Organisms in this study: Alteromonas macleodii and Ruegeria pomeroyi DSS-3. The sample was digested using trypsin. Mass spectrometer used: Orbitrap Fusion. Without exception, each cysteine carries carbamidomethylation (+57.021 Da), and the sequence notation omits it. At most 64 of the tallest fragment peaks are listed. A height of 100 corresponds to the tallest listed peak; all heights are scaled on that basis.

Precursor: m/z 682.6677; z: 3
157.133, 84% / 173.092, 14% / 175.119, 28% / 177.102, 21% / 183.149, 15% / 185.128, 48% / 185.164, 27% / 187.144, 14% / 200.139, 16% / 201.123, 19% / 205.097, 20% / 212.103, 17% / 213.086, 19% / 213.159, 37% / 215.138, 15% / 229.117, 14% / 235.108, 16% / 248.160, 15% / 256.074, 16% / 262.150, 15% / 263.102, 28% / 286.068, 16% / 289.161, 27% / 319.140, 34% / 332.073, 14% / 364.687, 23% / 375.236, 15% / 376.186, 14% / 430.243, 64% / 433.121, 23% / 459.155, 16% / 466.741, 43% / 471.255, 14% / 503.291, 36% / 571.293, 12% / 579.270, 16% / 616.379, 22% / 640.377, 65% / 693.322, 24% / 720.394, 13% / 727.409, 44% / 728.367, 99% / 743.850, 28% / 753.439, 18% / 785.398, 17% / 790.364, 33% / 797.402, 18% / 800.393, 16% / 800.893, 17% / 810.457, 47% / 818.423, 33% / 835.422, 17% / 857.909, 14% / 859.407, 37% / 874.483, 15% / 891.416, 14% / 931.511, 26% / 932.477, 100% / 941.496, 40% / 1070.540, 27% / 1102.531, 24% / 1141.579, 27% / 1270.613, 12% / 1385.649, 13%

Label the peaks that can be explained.
175.119 is y1+; 262.150 is y2+; 375.236 is y3+; 503.291 is y4+; 616.379 is y5+; 753.439 is y6+; 810.457 is y7+; 941.496 is y8+; 471.255 is y8++; 1070.540 is y9+; 1141.579 is y10+; 571.293 is y10++; 1270.613 is y11+; 1385.649 is y12+; 693.322 is y12++; 743.850 is y13++; 800.393 is y14++; 857.909 is y15++; 185.128 is b2+; 157.133 is a2+; 376.186 is int(LFD); 800.893 is y14++ 13C

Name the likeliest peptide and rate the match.
ALFDLTDEAEMGHIQLSR - very strong, 99%
Further peaks fit a co-eluting peptide: VLIAGLATETNSFSPIPTGR, 3+, precursor 682.04. Ions: 213.159 is b2+; 430.243 is y4+; 640.377 is y6+; 727.409 is y7+; 874.483 is y8+